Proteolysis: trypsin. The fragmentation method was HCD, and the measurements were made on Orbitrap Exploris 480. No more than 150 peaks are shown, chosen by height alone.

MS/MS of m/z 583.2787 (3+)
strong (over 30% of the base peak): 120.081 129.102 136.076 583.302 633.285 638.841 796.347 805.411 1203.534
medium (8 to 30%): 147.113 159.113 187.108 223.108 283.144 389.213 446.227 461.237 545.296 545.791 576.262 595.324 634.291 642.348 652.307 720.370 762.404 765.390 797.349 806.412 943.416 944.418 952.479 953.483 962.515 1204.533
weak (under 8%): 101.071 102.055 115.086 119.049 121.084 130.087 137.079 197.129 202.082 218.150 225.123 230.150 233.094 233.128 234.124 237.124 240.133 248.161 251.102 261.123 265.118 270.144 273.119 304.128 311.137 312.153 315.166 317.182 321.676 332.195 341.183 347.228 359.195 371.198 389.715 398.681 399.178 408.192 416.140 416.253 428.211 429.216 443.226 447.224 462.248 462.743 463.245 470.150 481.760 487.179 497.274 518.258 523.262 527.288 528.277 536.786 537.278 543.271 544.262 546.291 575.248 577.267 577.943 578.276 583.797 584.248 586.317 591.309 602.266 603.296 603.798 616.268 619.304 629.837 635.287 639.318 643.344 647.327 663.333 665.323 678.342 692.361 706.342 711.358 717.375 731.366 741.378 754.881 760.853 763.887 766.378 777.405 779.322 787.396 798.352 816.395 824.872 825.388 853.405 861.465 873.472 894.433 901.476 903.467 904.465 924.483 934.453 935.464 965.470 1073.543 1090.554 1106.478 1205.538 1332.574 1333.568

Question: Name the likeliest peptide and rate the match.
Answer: VSTKEPYFYGDENAK 99%

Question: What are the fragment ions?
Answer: 147.113: y1, 218.150: y2, 332.195: y3, 461.237: y4, 576.262: y5, 633.285: y6, 796.347: y7, 398.681: y7^2, 943.416: y8, 1106.478: y9, 1203.534: y10, 602.266: y10^2, 1332.574: y11, 824.872: y14^2, 187.108: b2, 416.253: b4, 545.296: b5, 642.348: b6, 321.676: b6^2, 805.411: b7, 952.479: b8, 129.102: y1-H2O, 130.087: y1-NH3, 315.166: y3-NH3, 443.226: y4-H2O, 779.322: y7-NH3, 270.144: b3-H2O, 527.288: b5-H2O, 787.396: b7-H2O, 159.113: a2, 924.483: a8, 230.150: internal-TK, 233.128: internal-PY-CO, 261.123: internal-PY, 283.144: internal-YF-CO, 311.137: internal-YF, 317.182: internal-STK, 341.183: internal-TKE-H2O, 359.195: internal-TKE, 408.192: internal-PYF, 416.140: internal-GDEN, 446.227: internal-STKE, 518.258: internal-KEPY, 102.055: imm E, 120.081: imm F, 136.076: imm Y, 121.084: imm F iso1, 137.079: imm Y iso1, 399.178: y7^2 iso1, 577.267: y5 iso1, 634.291: y6 iso1, 797.349: y7 iso1, 798.352: y7 iso2, 806.412: b7 iso1, 944.418: y8 iso1, 953.483: b8 iso1, 1204.533: y10 iso1, 1205.538: y10 iso2, 1333.568: y11 iso1

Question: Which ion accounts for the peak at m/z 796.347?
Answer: The ion at m/z 796.347 is y7, corresponding to the last 7 residues (YGDENAK), charge 1+.

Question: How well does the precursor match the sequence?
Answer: Against the calculated m/z of 583.2773, the error is +2.4 ppm.